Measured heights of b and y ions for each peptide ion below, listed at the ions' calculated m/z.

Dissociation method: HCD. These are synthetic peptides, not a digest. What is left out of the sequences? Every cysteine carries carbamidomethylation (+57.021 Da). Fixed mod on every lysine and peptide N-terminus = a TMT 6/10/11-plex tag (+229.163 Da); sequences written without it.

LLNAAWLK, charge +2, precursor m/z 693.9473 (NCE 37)
-----
1. 343.254/999 <b1>
2. 376.276/989 <y1>
3. 456.338/490 <b2>
4. 489.360/539 <y2>
5. 570.381/529 <b3>
6. 641.418/490 <b4>
7. 675.439/549 <y3>
8. 712.456/689 <b5>
9. 746.476/350 <y4>
10. 817.513/250 <y5>
11. 898.535/290 <b6>
12. 931.556/350 <y6>
13. 1011.619/170 <b7>
14. 1044.640/280 <y7>
-----

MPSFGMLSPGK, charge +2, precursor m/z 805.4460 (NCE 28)
-----
1. 361.211/999 <b1>
2. 376.276/50 <y1>
3. 433.297/30 <y2>
4. 458.263/20 <b2>
5. 530.350/569 <y3>
6. 545.295/50 <b3>
7. 617.382/280 <y4>
8. 625.344/280 <y10^2+>
9. 692.364/90 <b4>
10. 730.466/140 <y5>
11. 749.385/50 <b5>
12. 861.507/40 <y6>
13. 880.426/100 <b6>
14. 918.528/150 <y7>
15. 993.510/160 <b7>
16. 1065.596/30 <y8>
17. 1080.542/210 <b8>
18. 1152.628/30 <y9>
19. 1249.681/639 <y10>
-----

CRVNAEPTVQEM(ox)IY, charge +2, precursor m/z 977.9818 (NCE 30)
-----
1. 182.081/12 <y1>
2. 295.165/50 <y2>
3. 442.201/50 <y3>
4. 528.777/25 <b7^2+>
5. 546.302/25 <b2>
6. 571.243/12 <y4>
7. 579.300/75 <b8^2+>
8. 628.835/112 <b9^2+>
9. 645.370/25 <b3>
10. 692.864/300 <b10^2+>
11. 699.302/25 <y5>
12. 757.385/887 <b11^2+>
13. 759.413/37 <b4>
14. 830.450/87 <b5>
15. 830.903/999 <b12^2+>
16. 887.445/387 <b13^2+>
17. 959.493/462 <b6>
18. 996.471/100 <y8>
19. 1056.546/12 <b7>
20. 1157.594/75 <b8>
21. 1256.662/212 <b9>
22. 1384.720/137 <b10>
23. 1513.763/87 <b11>
24. 1660.798/12 <b12>
-----

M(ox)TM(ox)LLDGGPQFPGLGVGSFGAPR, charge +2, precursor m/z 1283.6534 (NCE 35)
-----
1. 175.119/36 <y1>
2. 272.172/125 <y2>
3. 343.209/36 <y3>
4. 377.206/107 <b1>
5. 400.230/71 <y4>
6. 478.253/54 <b2>
7. 547.299/71 <y5>
8. 625.289/36 <b3>
9. 634.331/36 <y6>
10. 691.352/143 <y7>
11. 738.373/36 <b4>
12. 790.421/54 <y8>
13. 847.442/178 <y9>
14. 851.457/36 <b5>
15. 960.526/54 <y10>
16. 966.484/107 <b6>
17. 1017.548/89 <y11>
18. 1080.527/36 <b8>
19. 1114.600/785 <y12>
20. 1261.669/178 <y13>
21. 1305.638/18 <b10>
22. 1389.727/71 <y14>
23. 1452.706/36 <b11>
24. 1486.780/250 <y15>
25. 1543.802/143 <y16>
26. 1600.823/999 <y17>
27. 1715.850/250 <y18>
28. 1828.934/125 <y19>
29. 1942.018/54 <y20>
-----

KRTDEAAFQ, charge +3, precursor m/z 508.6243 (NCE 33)
-----
1. 147.076/330 <y1>
2. 294.145/110 <y2>
3. 480.306/130 <b4^2+>
4. 544.827/90 <b5^2+>
5. 580.345/230 <b6^2+>
6. 615.864/999 <b7^2+>
7. 689.398/480 <b8^2+>
8. 1230.721/10 <b7>
-----

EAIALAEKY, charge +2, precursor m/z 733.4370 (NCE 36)
-----
1. 359.213/659 <b1>
2. 430.250/929 <b2>
3. 539.339/500 <y2>
4. 543.334/869 <b3>
5. 614.371/999 <b4>
6. 642.900/250 <b8^2+>
7. 668.382/340 <y3>
8. 727.455/679 <b5>
9. 739.419/589 <y4>
10. 798.492/400 <b6>
11. 852.503/380 <y5>
12. 923.540/589 <y6>
13. 927.535/330 <b7>
14. 1036.624/200 <y7>
15. 1107.661/240 <y8>
-----

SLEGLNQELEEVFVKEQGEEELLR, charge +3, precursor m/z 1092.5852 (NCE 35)
-----
1. 175.119/833 <y1>
2. 288.203/125 <y2>
3. 317.202/583 <b1>
4. 401.287/375 <y3>
5. 430.286/500 <b2>
6. 530.330/375 <y4>
7. 559.329/999 <b3>
8. 616.350/666 <b4>
9. 659.372/416 <y5>
10. 729.434/833 <b5>
11. 779.936/291 <y11^2+>
12. 788.415/83 <y6>
13. 843.477/583 <b6>
14. 845.436/458 <y7>
15. 853.470/416 <y12^2+>
16. 903.004/375 <y13^2+>
17. 967.525/291 <y14^2+>
18. 971.536/416 <b7>
19. 973.495/583 <y8>
20. 1032.047/125 <y15^2+>
21. 1088.589/416 <y16^2+>
22. 1100.578/874 <b8>
23. 1102.537/624 <y9>
24. 1152.130/333 <b16^2+>
25. 1153.110/333 <y17^2+>
26. 1213.663/291 <b9>
27. 1216.160/166 <b17^2+>
28. 1217.139/208 <y18^2+>
29. 1244.670/83 <b18^2+>
30. 1274.161/208 <y19^2+>
31. 1309.192/125 <b19^2+>
32. 1330.703/83 <y20^2+>
33. 1342.705/333 <b10>
34. 1359.213/333 <y21^2+>
35. 1373.713/125 <b20^2+>
36. 1423.735/166 <y22^2+>
37. 1438.234/166 <b21^2+>
38. 1459.795/541 <y10>
39. 1471.748/416 <b11>
40. 1480.277/166 <y23^2+>
41. 1494.776/125 <b22^2+>
42. 1551.318/416 <b23^2+>
43. 1570.816/291 <b12>
44. 1705.932/500 <y12>
45. 1717.885/125 <b13>
46. 1805.001/166 <y13>
47. 1816.953/83 <b14>
48. 1934.043/83 <y14>
-----

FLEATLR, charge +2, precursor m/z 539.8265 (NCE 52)
-----
1. 175.119/999 <y1>
2. 288.203/100 <y2>
3. 377.239/579 <b1>
4. 389.251/30 <y3>
5. 460.288/110 <y4>
6. 490.323/300 <b2>
7. 589.330/20 <y5>
8. 619.365/430 <b3>
9. 690.402/100 <b4>
10. 702.414/20 <y6>
-----

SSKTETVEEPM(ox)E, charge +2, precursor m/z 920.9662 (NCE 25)
-----
1. 295.096/50 <y2>
2. 392.149/999 <y3>
3. 521.191/60 <y4>
4. 546.819/30 <b6^2+>
5. 596.353/90 <b7^2+>
6. 650.234/20 <y5>
7. 660.874/160 <b8^2+>
8. 725.396/629 <b9^2+>
9. 749.302/20 <y6>
10. 761.492/10 <b3>
11. 773.922/100 <b10^2+>
12. 847.440/180 <b11^2+>
13. 991.582/40 <b5>
14. 1092.630/20 <b6>
15. 1191.698/70 <b7>
16. 1320.741/70 <b8>
17. 1449.784/230 <b9>
-----

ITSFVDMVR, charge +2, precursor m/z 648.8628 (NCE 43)
-----
1. 175.119/739 <y1>
2. 274.187/70 <y2>
3. 343.254/310 <b1>
4. 405.228/999 <y3>
5. 444.302/130 <b2>
6. 520.255/70 <y4>
7. 531.334/250 <b3>
8. 619.323/40 <y5>
9. 678.402/360 <b4>
10. 766.392/50 <y6>
11. 777.471/90 <b5>
12. 853.424/80 <y7>
13. 892.498/699 <b6>
14. 954.471/230 <y8>
15. 1023.538/70 <b7>
-----